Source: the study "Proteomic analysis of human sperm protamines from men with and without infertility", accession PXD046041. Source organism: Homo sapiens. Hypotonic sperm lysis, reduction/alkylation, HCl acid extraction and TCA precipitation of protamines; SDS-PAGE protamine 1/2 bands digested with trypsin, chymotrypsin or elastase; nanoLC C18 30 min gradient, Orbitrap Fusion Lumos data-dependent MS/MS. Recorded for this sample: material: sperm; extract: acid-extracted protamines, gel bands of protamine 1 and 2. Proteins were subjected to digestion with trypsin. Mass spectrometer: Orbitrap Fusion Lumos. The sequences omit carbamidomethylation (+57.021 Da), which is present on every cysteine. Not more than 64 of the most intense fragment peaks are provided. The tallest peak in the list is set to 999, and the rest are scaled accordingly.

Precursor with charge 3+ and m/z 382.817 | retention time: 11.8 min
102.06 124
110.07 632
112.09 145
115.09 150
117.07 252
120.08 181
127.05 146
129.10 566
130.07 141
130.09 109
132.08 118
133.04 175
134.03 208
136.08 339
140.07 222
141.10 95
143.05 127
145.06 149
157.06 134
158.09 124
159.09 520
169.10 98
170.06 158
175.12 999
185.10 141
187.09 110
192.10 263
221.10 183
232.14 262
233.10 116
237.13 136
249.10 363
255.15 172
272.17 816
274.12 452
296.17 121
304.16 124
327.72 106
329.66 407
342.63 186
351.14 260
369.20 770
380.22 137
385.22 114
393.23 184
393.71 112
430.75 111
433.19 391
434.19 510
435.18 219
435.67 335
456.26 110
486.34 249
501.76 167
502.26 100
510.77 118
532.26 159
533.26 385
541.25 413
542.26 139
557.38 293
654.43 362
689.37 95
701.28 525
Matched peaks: 175.12 [y1 +R] | 232.14 [y2 +G] | 369.20 [y3 +H] | 185.10 [y3^2] | 541.25 [y5 +GD] | 701.28 [y6 +C] | 351.14 [y6^2] | 145.06 [b2 +GS] | 158.09 [y1-17] | 342.63 [y6-17^2] | 435.67 [y7-17^2] | 127.05 [b2-18] | 117.07 [a2] | 110.07 [imm(H)] | 112.09 [imm(R-17)] | 133.04 [imm(C(cam))] | 159.09 [imm(W)]
Candidates: {"GSDWCGDHGR": 0.99}
Calculated monoisotopic mass: 1145.4309 Da; Matched intensity: 37%; Backbone bonds with an ion: 6 of 9; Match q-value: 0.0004; From protein: Lysozyme-like protein 4 (LYZL4, Q96KX0); Organism: Homo sapiens; Residues the ladder does not order: G1-S2, D3-W4, G6-D7